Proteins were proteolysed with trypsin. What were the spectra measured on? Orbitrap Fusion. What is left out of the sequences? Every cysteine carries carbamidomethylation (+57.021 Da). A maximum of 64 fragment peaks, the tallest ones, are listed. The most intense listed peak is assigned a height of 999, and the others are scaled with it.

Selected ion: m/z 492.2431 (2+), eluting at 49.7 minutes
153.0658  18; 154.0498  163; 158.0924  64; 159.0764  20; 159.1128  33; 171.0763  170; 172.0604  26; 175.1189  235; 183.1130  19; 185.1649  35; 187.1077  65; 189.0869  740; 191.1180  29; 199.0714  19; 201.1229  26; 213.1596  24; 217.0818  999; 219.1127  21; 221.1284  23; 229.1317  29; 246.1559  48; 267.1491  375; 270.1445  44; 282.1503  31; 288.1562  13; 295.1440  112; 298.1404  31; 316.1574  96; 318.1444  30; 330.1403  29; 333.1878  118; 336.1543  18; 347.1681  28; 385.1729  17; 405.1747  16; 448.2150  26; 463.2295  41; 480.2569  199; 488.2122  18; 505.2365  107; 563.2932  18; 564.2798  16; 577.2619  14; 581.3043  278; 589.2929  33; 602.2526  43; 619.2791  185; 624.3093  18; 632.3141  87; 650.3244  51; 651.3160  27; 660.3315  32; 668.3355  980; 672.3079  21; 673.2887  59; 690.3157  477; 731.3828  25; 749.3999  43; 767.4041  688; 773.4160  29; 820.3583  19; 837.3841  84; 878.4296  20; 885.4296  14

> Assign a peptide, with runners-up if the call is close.
SEVSTFSAR
Confidence: 0.99

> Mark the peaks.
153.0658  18 unassigned; 154.0498  163 unassigned; 158.0924  64 y1-NH3; 159.0764  20 int. SA; 159.1128  33 int. VS-CO; 171.0763  170 unassigned; 172.0604  26 unassigned; 175.1189  235 y1; 183.1130  19 unassigned; 185.1649  35 unassigned; 187.1077  65 int. VS; 189.0869  740 a2; 191.1180  29 unassigned; 199.0714  19 b2-H2O; 201.1229  26 unassigned; 213.1596  24 unassigned; 217.0818  999 b2; 219.1127  21 unassigned; 221.1284  23 unassigned; 229.1317  29 y2-NH3; 246.1559  48 y2; 267.1491  375 unassigned; 270.1445  44 unassigned; 282.1503  31 y5-H2O^2; 288.1562  13 a3; 295.1440  112 unassigned; 298.1404  31 b3-H2O; 316.1574  96 y3-NH3; 318.1444  30 int. STF-H2O; 330.1403  29 unassigned; 333.1878  118 y3; 336.1543  18 int. STF; 347.1681  28 unassigned; 385.1729  17 b4-H2O; 405.1747  16 unassigned; 448.2150  26 unassigned; 463.2295  41 y4-NH3; 480.2569  199 y4; 488.2122  18 unassigned; 505.2365  107 unassigned; 563.2932  18 y5-H2O; 564.2798  16 y5-NH3; 577.2619  14 unassigned; 581.3043  278 y5; 589.2929  33 unassigned; 602.2526  43 unassigned; 619.2791  185 unassigned; 624.3093  18 unassigned; 632.3141  87 unassigned; 650.3244  51 y6-H2O; 651.3160  27 unassigned; 660.3315  32 unassigned; 668.3355  980 y6; 672.3079  21 unassigned; 673.2887  59 unassigned; 690.3157  477 unassigned; 731.3828  25 unassigned; 749.3999  43 y7-H2O; 767.4041  688 y7; 773.4160  29 unassigned; 820.3583  19 unassigned; 837.3841  84 unassigned; 878.4296  20 y8-H2O; 885.4296  14 unassigned

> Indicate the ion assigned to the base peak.
Identity of m/z 217.0818: b2 - the first 2 residues (SE), charge 1+.

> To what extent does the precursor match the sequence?
Error in ppm: -0.3 (calculated m/z 492.2433).

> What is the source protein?
FAD:protein FMN transferase (apbE, Q5LLK1, Ruegeria pomeroyi), residues 91 to 99.

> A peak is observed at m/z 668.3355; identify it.
That's y6 at m/z 668.3355, in other words the last 6 residues (STFSAR), charge 1+.